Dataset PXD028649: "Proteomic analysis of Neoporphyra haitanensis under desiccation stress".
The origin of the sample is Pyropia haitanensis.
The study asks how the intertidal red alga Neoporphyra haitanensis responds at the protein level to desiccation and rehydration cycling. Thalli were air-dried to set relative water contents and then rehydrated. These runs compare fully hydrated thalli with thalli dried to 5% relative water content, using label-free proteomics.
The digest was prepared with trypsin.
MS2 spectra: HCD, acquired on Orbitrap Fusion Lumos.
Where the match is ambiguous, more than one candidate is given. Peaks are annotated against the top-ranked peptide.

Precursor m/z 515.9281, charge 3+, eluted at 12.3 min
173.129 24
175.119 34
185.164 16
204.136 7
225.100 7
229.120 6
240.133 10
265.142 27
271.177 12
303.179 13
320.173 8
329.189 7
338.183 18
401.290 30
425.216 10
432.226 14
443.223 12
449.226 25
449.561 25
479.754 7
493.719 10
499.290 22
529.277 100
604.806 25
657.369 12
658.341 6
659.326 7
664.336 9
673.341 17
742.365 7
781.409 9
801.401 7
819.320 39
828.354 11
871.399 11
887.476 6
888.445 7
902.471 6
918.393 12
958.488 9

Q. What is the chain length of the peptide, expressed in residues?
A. It contains 14 residues.

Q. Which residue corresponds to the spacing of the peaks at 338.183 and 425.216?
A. With a residue mass of 87.032, serine (S) matches the gap of 87.033.

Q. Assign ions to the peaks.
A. 173.129 (a2) | 175.119 (y1) | 225.100 (HS internal) | 265.142 (y5^2) | 303.179 (y3) | 320.173 (b3-18) | 329.189 (y6^2) | 338.183 (b3) | 425.216 (b4) | 432.226 (y4) | 449.226 (y12^3) | 449.561 (y12^3+i) | 479.754 (y9^2) | 529.277 (y5) | 604.806 (y11^2) | 657.369 (y6) | 659.326 (b6) | 664.336 (y12-18^2) | 673.341 (y12^2) | 742.365 (b7-18) | 871.399 (b8-18) | 887.476 (y8) | 958.488 (y9)

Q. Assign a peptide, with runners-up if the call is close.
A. SLHSYATEKPEGAR, 99%